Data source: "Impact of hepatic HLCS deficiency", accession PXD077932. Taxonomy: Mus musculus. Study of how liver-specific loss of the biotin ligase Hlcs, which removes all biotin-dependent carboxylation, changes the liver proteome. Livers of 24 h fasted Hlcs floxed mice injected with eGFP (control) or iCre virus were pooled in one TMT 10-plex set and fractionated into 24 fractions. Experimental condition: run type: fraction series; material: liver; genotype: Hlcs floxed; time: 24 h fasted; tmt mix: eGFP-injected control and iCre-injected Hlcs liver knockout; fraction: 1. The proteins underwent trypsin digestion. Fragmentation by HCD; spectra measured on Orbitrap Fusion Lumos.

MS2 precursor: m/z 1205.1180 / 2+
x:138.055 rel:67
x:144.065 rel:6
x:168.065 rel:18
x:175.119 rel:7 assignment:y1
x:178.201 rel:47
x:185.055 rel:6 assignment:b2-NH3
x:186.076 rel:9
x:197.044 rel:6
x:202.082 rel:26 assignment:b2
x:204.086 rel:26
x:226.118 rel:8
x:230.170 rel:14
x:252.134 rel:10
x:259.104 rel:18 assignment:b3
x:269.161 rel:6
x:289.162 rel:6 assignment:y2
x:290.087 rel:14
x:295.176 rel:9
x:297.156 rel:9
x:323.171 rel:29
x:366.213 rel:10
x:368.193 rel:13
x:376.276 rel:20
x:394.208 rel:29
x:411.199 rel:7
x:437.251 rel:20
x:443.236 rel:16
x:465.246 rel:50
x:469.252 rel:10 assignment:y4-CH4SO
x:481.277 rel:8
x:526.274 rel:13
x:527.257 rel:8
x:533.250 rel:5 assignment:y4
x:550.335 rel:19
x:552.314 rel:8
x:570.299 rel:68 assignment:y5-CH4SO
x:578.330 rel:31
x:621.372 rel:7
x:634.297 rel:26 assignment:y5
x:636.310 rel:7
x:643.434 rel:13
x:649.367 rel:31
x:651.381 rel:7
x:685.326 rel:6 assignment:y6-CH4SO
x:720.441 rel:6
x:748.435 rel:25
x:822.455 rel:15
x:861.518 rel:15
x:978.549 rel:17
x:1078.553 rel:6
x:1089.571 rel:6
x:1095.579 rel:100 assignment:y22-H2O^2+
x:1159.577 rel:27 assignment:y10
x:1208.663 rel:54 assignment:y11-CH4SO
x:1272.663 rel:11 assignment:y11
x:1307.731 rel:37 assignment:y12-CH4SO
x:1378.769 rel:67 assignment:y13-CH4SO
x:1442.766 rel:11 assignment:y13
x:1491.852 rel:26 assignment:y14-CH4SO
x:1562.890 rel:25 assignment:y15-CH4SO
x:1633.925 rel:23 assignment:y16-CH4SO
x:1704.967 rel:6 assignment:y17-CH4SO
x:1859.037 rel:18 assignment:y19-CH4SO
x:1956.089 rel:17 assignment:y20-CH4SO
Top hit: NSGMPPGAAAIAVLPVTLDTPM[Oxidation]NR, favoured
Precursor neutral mass: 2408.221 Da